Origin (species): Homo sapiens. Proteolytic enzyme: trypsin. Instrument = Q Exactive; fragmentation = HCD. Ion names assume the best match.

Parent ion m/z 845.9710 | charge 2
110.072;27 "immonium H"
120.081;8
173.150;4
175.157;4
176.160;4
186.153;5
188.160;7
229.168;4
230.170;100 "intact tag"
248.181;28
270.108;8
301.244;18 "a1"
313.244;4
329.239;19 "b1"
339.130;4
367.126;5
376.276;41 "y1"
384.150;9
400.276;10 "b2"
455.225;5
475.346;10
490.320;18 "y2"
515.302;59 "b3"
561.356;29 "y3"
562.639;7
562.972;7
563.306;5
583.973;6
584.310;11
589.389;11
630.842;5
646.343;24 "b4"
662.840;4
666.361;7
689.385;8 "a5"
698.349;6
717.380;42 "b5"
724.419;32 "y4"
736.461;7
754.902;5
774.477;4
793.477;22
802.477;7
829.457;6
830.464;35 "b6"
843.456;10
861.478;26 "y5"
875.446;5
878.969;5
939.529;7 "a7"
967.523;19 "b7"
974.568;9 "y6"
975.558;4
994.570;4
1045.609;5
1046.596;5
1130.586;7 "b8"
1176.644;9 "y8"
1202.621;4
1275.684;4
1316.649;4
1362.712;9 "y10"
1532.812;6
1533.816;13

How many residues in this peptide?
A total of 11 residues.

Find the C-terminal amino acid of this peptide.
Lysine, K.

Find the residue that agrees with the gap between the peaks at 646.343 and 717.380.
A gap of 71.037 fits alanine (A), residue mass 71.037.

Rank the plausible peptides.
1) [TMT6plex]-VADMALHYANK[TMT6plex]: 99%

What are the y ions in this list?
y1, y2, y3, y4, y5, y6, y8 and y10.

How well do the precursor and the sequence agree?
Against the calculated m/z of 845.9712, the error is -0.2 ppm.

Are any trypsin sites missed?
No, none.

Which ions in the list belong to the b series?
b1, b2, b3, b4, b5, b6, b7 and b8.